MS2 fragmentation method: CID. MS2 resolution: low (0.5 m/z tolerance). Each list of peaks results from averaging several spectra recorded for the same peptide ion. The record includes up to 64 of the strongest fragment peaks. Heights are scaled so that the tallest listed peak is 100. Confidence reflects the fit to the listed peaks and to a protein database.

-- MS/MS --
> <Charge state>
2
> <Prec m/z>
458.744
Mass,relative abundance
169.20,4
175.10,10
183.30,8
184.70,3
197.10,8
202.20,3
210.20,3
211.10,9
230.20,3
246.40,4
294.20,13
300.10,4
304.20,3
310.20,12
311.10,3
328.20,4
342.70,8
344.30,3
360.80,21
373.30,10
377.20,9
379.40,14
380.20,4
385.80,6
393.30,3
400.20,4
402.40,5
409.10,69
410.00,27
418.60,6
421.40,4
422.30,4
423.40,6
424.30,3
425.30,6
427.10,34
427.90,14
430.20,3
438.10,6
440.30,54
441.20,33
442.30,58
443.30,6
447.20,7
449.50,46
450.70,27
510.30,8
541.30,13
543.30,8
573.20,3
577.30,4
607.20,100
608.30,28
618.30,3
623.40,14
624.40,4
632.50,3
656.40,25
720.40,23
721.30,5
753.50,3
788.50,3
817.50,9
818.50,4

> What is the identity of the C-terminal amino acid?
K = lysine.

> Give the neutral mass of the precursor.
From (m/z − 1.00728) × 2 we get 915.473 Da.

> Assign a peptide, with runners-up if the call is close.
  VPLPSEM(+15.99)K (very high, 99%)

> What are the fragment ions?
294.20 y2 +M(+15.99)K
510.30 y4 +SE
607.20 y5 +P
304.20 y5++
720.40 y6 +L
360.80 y6++
817.50 y7 +P
409.10 y7++
197.10 b2 +VP
310.20 b3 +L
623.40 b6 +PSE
169.20 a2
449.50 precursor-H2O++
608.30 y5 iso1
624.40 b6 iso1
721.30 y6 iso1
818.50 y7 iso1

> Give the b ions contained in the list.
b2, b3 and b6.

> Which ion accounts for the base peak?
The peak at m/z 607.20 is the ion y5, which here means the last 5 residues (PSEMK), charge 1+.

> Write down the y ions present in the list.
y2, y4, y5, y6 and y7.

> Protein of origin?
Probable RNA exonuclease C9B6.11c (SPBC9B6.11c, Q9Y7M8), residues 472 to 479.